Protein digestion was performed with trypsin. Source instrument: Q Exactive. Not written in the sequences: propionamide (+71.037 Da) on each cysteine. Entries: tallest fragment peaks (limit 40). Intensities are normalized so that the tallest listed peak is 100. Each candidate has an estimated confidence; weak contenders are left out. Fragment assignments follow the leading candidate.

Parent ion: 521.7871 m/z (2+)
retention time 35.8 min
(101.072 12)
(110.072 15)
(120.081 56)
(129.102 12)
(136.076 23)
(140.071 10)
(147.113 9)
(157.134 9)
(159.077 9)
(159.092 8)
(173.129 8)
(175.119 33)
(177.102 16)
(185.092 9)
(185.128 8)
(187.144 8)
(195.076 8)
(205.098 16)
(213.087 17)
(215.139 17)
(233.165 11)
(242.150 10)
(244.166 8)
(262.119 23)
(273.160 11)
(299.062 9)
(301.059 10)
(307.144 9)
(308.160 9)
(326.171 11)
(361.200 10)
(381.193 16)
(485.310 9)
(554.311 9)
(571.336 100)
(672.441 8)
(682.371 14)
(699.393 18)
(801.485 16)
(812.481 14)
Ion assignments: {"175.12": "y_1", "361.20": "y_2", "571.34": "y_4", "699.39": "y_5", "812.48": "y_6", "682.37": "b_6", "554.31": "y_4-NH3", "213.09": "b_2-H2O", "326.17": "b_3-H2O", "101.07": "Q immonium", "159.09": "W immonium"}
Putative peptide: ETLQPLWR
Probability correct: 99%
Modified residues: none
Formula: C48H75N13O13
Calculated mass: 1041.5607 Da
Precursor error: -1.0 ppm
Explained intensity: 39%
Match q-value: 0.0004
Precursor neutral mass: 1041.560 Da
Residues whose order the peaks leave open: E1-T2, P5-L6